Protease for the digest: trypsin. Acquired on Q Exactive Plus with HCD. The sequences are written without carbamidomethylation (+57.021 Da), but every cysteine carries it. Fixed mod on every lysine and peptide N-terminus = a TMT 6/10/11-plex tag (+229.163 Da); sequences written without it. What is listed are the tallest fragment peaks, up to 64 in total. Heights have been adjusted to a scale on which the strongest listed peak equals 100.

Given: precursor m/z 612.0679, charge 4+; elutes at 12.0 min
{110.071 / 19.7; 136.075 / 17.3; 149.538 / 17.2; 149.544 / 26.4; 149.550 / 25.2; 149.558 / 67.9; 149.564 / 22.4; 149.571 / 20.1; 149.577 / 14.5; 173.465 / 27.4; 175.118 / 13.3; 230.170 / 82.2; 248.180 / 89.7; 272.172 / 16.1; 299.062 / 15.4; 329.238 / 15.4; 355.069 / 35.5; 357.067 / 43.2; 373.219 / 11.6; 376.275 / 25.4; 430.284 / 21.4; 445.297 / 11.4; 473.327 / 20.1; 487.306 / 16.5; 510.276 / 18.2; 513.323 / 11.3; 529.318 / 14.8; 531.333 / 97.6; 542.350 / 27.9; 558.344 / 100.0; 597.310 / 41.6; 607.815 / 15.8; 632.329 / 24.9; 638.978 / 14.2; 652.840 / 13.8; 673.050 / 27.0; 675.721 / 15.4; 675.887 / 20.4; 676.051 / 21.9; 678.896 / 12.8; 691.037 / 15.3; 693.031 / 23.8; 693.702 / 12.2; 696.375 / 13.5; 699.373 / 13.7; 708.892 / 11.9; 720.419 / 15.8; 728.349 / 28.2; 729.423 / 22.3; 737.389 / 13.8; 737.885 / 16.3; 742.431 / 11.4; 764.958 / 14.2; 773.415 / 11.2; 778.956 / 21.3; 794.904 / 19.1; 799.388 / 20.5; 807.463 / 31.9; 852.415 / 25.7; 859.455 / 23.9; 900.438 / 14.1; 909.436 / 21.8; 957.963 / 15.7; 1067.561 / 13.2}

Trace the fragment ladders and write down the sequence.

Charge 4+ and m/z 612.0679 put the neutral mass of the precursor at 2444.242 Da.

y-ion ladder, read starting at the C-terminus, from H2O plus a proton (19.018):
y1 175.118: +156.100 = R
y2 272.172: +97.054 = P
y3 373.219: +101.047 = T
y4 510.276: +137.057 = H
y5 597.310: +87.034 = S
y6 728.349: +131.039 = M
y7 799.388: +71.039 = A
y8 900.438: +101.050 = T
Difference between MH+ and the last y ion: 1544.81 = unidentified residues

b ladder from the N-terminus, baseline proton = 1.007:
b1 329.238: +328.231 = V with the terminal +229.16
b2 430.284: +101.046 = T
b3 531.333: +101.049 = T
b5 742.431: +211.098 = maybe N + P; order not shown

Across the two ladders, b 742.431 to the complement of y 900.438: 803.39 = unidentified residues

Result: VTT[211.098 Da][803.39 Da]TAMSHTPR, incomplete where a mass is shown.

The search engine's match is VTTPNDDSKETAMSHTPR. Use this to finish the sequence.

- PN: calculated 211.096, observed 211.098
- DDSK[TMT6plex]E: calculated 803.386, observed 803.39
Its calculated mass is 2444.237 Da, and the precursor gives 2444.242.

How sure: near certain, 99%
Assignments: {"175.12": "y_1", "272.17": "y_2", "373.22": "y_3", "510.28": "y_4", "597.31": "y_5", "728.35": "y_6", "799.39": "y_7", "900.44": "y_8", "737.39": "y_11^2", "794.90": "y_12^2", "852.42": "y_13^2", "909.44": "y_14^2", "957.96": "y_15^2", "638.98": "y_15^3", "329.24": "b_1", "430.28": "b_2", "531.33": "b_3", "742.43": "b_5", "708.89": "b_9^2", "773.42": "b_10^2", "859.46": "b_12^2", "513.32": "b_3-18", "607.82": "precursor-17^4", "110.07": "Imm-H", "230.17": "cleaved tag", "737.89": "y_11^2 iso1"}